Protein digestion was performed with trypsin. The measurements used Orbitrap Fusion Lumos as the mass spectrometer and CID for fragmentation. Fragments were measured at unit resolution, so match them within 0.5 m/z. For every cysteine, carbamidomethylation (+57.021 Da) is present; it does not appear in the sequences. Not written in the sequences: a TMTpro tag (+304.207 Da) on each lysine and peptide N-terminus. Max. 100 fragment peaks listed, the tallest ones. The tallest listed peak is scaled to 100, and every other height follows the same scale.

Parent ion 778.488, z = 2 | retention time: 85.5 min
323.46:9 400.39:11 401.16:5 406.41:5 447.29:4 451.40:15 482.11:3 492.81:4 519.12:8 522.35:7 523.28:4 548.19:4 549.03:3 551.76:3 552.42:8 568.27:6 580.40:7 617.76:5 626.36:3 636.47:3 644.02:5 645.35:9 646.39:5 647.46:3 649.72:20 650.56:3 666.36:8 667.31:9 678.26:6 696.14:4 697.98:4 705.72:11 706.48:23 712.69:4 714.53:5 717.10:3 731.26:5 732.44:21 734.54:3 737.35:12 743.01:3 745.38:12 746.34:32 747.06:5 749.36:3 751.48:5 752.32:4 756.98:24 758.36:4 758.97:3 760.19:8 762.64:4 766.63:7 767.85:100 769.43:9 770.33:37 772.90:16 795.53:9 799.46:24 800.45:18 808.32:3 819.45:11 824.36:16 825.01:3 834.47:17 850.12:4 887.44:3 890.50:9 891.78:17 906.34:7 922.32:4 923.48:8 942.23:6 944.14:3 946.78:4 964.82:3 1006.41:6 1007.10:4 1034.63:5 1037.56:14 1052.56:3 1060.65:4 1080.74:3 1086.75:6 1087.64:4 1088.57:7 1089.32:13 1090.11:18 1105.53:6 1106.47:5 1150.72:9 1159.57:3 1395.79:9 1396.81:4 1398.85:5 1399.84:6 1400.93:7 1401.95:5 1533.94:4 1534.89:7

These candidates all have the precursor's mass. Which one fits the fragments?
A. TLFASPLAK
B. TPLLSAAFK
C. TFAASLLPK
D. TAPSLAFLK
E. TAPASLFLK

Candidate A, TLFASPLAK.

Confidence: confident, 99%
Fragment ions: 451.40 = y1, 522.35 = y2, 732.44 = y4, 819.45 = y5, 890.50 = y6, 1037.56 = y7, 1150.72 = y8, 666.36 = b3, 737.35 = b4, 824.36 = b5, 1034.63 = b7, 1105.53 = b8, 769.43 = precursor-H2O++, 770.33 = precursor-NH3++, 1106.47 = b8 isotope